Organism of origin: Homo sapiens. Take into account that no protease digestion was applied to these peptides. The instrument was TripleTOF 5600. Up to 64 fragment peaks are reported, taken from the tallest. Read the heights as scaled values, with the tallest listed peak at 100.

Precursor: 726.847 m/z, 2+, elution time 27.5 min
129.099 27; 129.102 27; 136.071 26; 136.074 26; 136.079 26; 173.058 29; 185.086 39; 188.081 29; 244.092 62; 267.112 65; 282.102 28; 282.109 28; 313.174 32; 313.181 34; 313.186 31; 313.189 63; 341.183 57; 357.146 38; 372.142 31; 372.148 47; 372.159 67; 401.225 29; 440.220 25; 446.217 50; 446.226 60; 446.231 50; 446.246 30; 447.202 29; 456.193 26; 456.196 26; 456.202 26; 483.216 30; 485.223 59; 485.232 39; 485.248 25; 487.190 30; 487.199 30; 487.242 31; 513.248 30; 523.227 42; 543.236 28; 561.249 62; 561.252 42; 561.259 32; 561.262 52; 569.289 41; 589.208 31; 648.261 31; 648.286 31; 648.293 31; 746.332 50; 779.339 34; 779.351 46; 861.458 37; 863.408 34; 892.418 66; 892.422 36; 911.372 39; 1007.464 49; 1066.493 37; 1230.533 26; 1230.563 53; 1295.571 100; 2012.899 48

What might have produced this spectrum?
{"DGAQLYMIDPSGVS": "very high, 99%"}

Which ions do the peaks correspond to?
136.074 = immonium Y; 173.058 = b2; 244.092 = b3; 313.186 = int AQL; 341.183 = int PSGV; 357.146 = int DPSG; 372.148 = b4; 446.226 = y5; 485.232 = b5; 523.227 = int YMID; 543.236 = y6-H2O; 561.252 = y6; 648.293 = b6; 779.339 = b7; 892.422 = b8; 1007.464 = b9; 1230.533 = b12-H2O

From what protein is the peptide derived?
Proteasome subunit alpha type-3 (PSMA3, P25788), residues 145 to 158.

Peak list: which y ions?
y5 and y6.